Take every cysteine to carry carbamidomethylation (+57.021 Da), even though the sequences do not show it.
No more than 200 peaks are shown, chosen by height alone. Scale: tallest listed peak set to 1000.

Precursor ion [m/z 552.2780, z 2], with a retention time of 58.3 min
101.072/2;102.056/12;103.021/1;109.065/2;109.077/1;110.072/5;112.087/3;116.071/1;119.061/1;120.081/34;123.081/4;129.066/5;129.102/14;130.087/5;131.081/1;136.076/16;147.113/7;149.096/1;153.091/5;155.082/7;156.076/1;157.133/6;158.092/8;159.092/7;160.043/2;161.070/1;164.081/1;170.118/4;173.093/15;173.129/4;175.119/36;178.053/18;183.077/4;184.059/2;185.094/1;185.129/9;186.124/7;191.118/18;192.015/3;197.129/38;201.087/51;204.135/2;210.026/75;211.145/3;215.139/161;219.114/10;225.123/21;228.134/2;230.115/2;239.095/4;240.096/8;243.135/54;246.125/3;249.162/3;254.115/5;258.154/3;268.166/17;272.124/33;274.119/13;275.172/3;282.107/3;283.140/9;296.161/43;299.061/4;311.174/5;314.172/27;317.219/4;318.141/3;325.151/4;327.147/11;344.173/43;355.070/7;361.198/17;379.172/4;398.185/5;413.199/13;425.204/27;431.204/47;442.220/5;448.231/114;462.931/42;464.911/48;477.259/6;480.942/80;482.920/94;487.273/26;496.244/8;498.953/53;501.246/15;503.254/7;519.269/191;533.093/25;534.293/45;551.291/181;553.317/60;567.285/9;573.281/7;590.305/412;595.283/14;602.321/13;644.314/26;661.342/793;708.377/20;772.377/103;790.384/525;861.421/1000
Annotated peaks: 175.119 y1 +R, 361.198 y2 +W, 448.231 y3 +S, 519.269 y4 +A, 590.305 y5 +A, 661.342 y6 +A, 790.384 y7 +E, 861.421 y8 +A, 243.135 b2 +EL, 314.172 b3 +A, 158.092 y1-17, 344.173 y2-17, 431.204 y3-17, 573.281 y5-17, 644.314 y6-17, 772.377 y7-18, 225.123 b2-18, 296.161 b3-18, 425.204 b4-18, 496.244 b5-18, 102.056 a1, 215.139 a2, 157.133 internal LA-28, 173.093 internal AE-28, 183.077 internal AE-18, 185.129 internal LA, 201.087 internal AE, 230.115 internal AAS, 246.125 internal SW-28, 254.115 internal AEA-18, 272.124 internal AEA, 274.119 internal SW, 112.087 imm. R-17, 159.092 imm. W
ID: ELAEAAASWR
How sure: confident, 99%
PTMs: none | Chemical formula: C48H74N14O16 | Error: +0.7 ppm | Matched intensity: 77% | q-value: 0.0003 | Source protein: Alpha-1,3/1,6-mannosyltransferase ALG2 (CHLRE_02g095147v5, A0A2K3E1V4)

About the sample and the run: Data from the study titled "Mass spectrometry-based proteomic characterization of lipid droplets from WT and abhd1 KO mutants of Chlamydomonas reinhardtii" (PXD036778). Species: Chlamydomonas reinhardtii. Sample details: material: isolated lipid droplets; treatment: nitrogen starvation; genotype: wild type. Proteolysis was carried out with trypsin. Instrument = Q Exactive HF.